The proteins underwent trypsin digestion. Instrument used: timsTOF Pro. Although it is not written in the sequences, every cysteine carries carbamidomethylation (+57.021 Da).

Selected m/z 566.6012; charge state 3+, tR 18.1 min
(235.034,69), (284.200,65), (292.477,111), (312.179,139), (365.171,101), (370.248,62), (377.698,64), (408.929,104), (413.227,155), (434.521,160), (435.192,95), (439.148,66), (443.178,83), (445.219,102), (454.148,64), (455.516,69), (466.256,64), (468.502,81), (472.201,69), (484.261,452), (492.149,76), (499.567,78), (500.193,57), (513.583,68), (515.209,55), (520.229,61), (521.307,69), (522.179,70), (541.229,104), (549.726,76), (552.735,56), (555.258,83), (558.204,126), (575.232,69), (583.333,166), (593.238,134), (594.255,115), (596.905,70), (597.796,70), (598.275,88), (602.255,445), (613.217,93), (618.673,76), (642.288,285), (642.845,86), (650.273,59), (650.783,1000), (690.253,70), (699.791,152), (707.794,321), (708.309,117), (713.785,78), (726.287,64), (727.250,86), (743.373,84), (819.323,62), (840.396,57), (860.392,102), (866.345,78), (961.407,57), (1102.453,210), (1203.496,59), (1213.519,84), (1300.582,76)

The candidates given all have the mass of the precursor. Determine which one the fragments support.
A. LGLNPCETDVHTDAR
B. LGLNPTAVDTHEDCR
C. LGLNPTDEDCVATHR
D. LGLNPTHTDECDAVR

Final answer: C, LGLNPTDEDCVATHR. The counts of b and y ions that match are 6 for A, 7 for B, 13 for C and 7 for D.

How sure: 0.99
Matched peaks: y11^2+ (650.783), y4 (484.261), y10^2+ (602.255), y12^2+ (707.794), y9 (1102.453), y5 (583.333), y3 (413.227), y2 (312.179), internal PTDED (558.204), y6 (743.373), internal PTDE (443.178), y11 (1300.582), b3 (284.200), y4-18 (466.256), y10 (1203.496), b8 (840.396)